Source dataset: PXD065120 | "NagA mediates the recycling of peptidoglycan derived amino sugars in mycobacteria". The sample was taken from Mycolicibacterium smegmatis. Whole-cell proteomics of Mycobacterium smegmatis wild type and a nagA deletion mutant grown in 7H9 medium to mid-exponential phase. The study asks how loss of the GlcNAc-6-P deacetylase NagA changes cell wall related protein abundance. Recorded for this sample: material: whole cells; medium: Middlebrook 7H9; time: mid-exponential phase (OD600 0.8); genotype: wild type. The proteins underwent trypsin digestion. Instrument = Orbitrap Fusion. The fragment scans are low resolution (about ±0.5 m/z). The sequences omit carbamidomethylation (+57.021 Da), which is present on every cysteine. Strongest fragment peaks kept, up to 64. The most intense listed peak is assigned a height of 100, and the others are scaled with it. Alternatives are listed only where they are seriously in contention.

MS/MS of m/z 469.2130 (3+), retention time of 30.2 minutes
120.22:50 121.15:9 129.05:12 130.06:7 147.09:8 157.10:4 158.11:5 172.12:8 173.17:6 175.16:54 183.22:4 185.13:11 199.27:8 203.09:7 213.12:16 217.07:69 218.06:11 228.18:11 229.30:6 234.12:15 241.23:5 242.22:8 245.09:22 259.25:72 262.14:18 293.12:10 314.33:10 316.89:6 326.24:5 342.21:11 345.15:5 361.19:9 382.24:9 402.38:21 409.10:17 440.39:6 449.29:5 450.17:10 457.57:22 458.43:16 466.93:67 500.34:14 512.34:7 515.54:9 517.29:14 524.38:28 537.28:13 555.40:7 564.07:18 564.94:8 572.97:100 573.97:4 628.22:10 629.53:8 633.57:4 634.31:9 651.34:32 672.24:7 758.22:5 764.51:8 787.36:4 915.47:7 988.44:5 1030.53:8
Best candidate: FNPDENGDWRR
Probability correct: 99%
Elemental formula: C60H84N20O20 | Intensity explained: 54% | Cleavages seen: 8 of 10 | Observed mass: 1404.617 Da
Explained peaks:
120.22,imm. F
157.10,y1-H2O
158.11,y1-NH3
175.16,y1
234.12,a2
245.09,b2-NH3
259.25,y3++
262.14,b2
293.12,b5-H2O++
316.89,y4++
342.21,b3-NH3
345.15,y5++
382.24,y9+++
402.38,y6++
466.93,y7++
500.34,y3-NH3
517.29,y3
524.38,y8++
572.97,y9++
915.47,y7-NH3
1030.53,y8-NH3